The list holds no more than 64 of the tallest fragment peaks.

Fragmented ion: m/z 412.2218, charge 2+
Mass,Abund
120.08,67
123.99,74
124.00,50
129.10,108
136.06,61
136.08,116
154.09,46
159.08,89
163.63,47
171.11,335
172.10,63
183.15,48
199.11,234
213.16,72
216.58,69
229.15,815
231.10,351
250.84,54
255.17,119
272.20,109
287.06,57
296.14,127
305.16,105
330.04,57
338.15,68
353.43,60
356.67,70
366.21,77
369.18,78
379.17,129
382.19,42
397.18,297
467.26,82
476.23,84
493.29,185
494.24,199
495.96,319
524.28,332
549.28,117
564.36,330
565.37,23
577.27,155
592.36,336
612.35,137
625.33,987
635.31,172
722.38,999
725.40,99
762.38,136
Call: TPTGTHPL
ID confidence: secure, 98%
Modifications: none
Calculated monoisotopic mass: 822.4236 Da
Explained intensity: 54%
Observed mass: 822.429 Da
Residues the ladder does not order: P7-L8
Ion assignments:
int TG	159.08
a2+	171.11
b2+	199.11
y2+	229.15
int GTH	296.14
y3+	366.21
int TGTH	397.18
y4+	467.26
int PTGTH	494.24
y5+	524.28
b6-H2O+	577.27
y6+	625.33
y7+	722.38

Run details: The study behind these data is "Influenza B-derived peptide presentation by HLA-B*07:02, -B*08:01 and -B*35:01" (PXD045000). Taxonomy: Homo sapiens. Experimental condition: strain: C1R.B*35:01; material: B-lymphoblastoid cells; genotype: transfected with HLA-B*35:01; treatment: uninfected; extract: HLA class I peptides immunopurified with W6/32 antibody; fraction: pool 8. Note that the peptides were measured with no protease digestion. Instrument: Q Exactive.